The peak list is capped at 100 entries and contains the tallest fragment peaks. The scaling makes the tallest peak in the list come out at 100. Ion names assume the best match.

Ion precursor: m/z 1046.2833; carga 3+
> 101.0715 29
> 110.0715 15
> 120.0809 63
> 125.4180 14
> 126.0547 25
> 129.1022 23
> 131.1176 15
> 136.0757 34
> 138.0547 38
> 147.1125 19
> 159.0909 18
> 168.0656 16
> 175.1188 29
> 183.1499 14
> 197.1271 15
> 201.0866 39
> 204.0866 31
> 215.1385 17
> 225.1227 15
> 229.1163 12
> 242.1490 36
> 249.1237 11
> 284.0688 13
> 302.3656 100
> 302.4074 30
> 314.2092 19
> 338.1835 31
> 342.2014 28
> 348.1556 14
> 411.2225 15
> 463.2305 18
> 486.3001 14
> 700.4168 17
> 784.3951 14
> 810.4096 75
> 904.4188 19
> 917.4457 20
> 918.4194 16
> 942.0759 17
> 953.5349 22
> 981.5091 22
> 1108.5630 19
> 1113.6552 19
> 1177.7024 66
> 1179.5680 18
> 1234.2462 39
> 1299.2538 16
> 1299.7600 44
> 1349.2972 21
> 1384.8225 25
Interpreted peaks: 147.1125 y1+ | 215.1385 y4++ | 486.3001 y5+ | 1299.2538 y24++ | 242.1490 b2+ | 129.1022 y1-H2O+ | 225.1227 b2-NH3+ | 101.0715 immonium Q | 120.0809 immonium F | 1299.7600 y24++ M+1
Top hit: LQQAVMLGALTEVPVPTRFLFILLGPKGK
Est. probability: 0.60
Observed mass: 3135.828 Da

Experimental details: Organisms in this study: Mus musculus and Rattus norvegicus. Conditions of this sample: material: brain membrane fraction; treatment: none (input membranes); method: Q Exactive HF-X, HCD top25. The proteins had been digested by trypsin. MS2 fragmentation method: HCD.